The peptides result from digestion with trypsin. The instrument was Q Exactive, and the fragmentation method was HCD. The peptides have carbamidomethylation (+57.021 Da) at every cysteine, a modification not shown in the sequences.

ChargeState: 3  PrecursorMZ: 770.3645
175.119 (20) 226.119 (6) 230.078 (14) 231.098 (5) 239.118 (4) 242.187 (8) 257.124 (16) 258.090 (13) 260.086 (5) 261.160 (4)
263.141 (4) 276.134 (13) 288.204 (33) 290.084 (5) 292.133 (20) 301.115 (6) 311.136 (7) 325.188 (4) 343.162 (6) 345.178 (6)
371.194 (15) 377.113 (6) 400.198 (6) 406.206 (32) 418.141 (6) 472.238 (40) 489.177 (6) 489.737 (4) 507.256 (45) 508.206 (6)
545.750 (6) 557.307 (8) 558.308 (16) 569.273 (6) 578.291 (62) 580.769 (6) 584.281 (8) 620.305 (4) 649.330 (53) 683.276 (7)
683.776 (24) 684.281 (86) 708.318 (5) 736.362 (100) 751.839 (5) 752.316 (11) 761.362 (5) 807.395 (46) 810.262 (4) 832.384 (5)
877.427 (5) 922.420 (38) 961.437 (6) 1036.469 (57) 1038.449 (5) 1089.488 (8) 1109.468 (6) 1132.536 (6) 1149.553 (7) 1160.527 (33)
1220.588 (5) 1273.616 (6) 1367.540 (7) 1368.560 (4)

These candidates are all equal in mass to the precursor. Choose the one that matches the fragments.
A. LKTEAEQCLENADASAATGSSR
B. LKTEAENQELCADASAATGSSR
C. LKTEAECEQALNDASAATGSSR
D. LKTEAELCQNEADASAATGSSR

LKTEAECEQALNDASAATGSSR, choice C.

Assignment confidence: secure
Marked peaks: 736.362 y8+, 578.291 y6+, 1036.469 y11+, 649.330 y7+, 807.395 y9+, 507.256 y5+, 922.420 y10+, 1160.527 b10+, 406.206 y4+, 175.119 y1+, 230.078 int ND, 242.187 b2+, 1089.488 b9+, 1149.553 y12+, 418.141 int CEQ, 489.177 int CEQA, 343.162 int LND, 301.115 int NDA, 1132.536 y12-NH3+, 961.437 b8+, 580.769 b10++, 1273.616 b11+, 290.084 int EC, 1220.588 y13+, 751.839 b13++, 832.384 b7+, 231.098 int TE